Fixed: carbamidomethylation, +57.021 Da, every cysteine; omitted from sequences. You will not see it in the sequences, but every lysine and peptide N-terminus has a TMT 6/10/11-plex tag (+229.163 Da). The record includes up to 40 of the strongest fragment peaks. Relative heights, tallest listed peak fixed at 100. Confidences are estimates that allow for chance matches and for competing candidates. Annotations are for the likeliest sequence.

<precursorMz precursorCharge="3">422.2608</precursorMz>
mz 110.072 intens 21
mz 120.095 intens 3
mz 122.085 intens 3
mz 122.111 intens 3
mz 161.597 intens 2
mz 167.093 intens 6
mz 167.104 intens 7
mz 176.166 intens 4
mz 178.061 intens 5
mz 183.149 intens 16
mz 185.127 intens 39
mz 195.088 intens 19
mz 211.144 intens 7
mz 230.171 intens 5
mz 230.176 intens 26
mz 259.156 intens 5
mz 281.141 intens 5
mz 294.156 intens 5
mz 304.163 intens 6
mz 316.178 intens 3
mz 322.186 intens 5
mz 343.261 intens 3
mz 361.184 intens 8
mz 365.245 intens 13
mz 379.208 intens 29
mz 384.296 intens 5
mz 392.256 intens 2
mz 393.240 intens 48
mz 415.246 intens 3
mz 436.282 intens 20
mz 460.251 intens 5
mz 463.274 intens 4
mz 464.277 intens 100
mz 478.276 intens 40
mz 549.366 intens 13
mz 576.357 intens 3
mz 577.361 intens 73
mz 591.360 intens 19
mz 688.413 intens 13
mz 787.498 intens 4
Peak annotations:
322.186  y2
161.597  y2^2+
379.208  y3
478.276  y4
591.360  y5
688.413  y6
393.240  y7^2+
577.361  b3
787.498  b5
549.366  a3
183.149  internal-LP-CO
211.144  internal-LP
110.072  imm(H)
230.171  tag ion
Rank 1: HLPPLVGRF
Confidence: 90%
Modifications: only the fixed ones; Error: -3.9 ppm; Bond coverage: 6 of 8; Protein: Sideroflexin-3 (SFXN3, Q9BWM7); Location: 170-178

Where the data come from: Sampled organism(s): Homo sapiens. Sample conditions: run type: fraction series; material: cells; fraction: 7. Digested with trypsin. MS instrument: Q Exactive HF | fragmentation: HCD.